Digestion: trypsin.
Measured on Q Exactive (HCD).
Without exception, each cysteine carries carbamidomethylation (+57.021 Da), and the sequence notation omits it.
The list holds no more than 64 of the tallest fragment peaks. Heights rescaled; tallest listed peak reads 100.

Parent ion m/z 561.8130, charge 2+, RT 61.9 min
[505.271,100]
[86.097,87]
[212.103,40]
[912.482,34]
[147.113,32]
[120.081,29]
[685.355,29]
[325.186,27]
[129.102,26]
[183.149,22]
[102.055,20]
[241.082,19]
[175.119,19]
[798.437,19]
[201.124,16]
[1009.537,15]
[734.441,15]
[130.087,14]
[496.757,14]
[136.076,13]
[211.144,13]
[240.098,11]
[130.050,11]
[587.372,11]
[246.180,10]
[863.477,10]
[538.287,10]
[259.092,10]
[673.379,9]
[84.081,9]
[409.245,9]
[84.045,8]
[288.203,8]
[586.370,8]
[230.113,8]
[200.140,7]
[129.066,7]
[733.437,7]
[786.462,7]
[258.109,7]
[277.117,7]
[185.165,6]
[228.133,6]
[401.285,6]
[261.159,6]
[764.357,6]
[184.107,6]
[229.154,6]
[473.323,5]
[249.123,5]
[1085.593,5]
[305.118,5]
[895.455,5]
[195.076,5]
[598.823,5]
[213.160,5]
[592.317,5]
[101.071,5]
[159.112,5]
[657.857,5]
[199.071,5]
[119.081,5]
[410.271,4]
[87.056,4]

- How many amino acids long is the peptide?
  It contains 9 residues.

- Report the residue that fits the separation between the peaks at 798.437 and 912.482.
  The two peaks differ by 114.045; this matches asparagine (N), residue mass 114.043.

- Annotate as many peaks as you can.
  y1 +K (147.113); y2 +V (246.180); y3 +Y (409.245); y4 +E (538.287); y5 +F (685.355); y6 +I (798.437); y7 +N (912.482); y8 +P (1009.537); y8^2 (505.271); b2 +LP (211.144); b3 +N (325.186); y1-18 (129.102); y1-17 (130.087); y2-17 (229.154); y7-17 (895.455); y8-17^2 (496.757); a2 (183.149); internal PN-28 (184.107); internal NI-28 (200.140); internal PN (212.103); internal NI (228.133); internal FE-28 (249.123); internal IF (261.159); internal FE (277.117); internal PNIFEY (764.357); imm(E-18) (84.045); imm(K-17) (84.081); imm(L/I) (86.097); imm(N) (87.056); imm(E) (102.055); imm(F) (120.081); imm(Y) (136.076)

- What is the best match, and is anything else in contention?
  {"LPNIFEYVK": "confident"}

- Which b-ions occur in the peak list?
  b2 and b3.

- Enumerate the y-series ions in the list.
  y1, y2, y3, y4, y5, y6, y7 and y8.

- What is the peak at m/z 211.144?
  That's b2 at m/z 211.144, in other words the first 2 residues (LP), charge 1+.